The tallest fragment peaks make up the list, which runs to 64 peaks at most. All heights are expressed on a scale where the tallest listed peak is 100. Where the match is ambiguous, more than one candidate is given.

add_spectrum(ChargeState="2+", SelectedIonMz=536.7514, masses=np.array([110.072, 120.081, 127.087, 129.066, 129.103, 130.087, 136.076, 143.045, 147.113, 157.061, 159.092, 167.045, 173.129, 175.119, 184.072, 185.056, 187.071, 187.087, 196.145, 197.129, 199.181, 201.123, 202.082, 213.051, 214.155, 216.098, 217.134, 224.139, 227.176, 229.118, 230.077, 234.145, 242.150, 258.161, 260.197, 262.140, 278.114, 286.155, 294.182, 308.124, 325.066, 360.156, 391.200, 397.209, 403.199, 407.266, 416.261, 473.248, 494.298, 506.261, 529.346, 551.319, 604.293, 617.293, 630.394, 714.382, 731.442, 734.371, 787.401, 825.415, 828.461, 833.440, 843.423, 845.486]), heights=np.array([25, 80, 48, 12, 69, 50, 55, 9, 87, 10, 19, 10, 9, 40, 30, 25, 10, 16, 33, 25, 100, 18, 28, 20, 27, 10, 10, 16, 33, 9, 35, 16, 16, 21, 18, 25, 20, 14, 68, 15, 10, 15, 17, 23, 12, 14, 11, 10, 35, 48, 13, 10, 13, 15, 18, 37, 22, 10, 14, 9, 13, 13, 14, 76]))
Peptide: NDEGYSLFK [99%]
Modifications: none; Molecular formula: C48H69N11O17; Calculated mass: 1071.4873 Da; Explained intensity: 37%; Bond coverage: 6 of 8; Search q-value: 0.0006; Order taken from the database: N1-D2, G4-Y5
Assignments: immonium F = 120.081, y1-H2O = 129.103, y1-NH3 = 130.087, immonium Y = 136.076, y1 = 147.113, a2 = 202.082, b2-NH3 = 213.051, b2 = 230.077, y2 = 294.182, GYS internal = 308.124, y3 = 407.266, y4 = 494.298, y6 = 714.382, y7-H2O = 825.415, y7 = 843.423

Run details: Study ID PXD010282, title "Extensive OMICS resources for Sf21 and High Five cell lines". The study's record names Spodoptera frugiperda and Trichoplusia ni. Protein cleavage by trypsin. Fragment m/z values are singly charged equivalents where a charge could be assigned, and as recorded otherwise.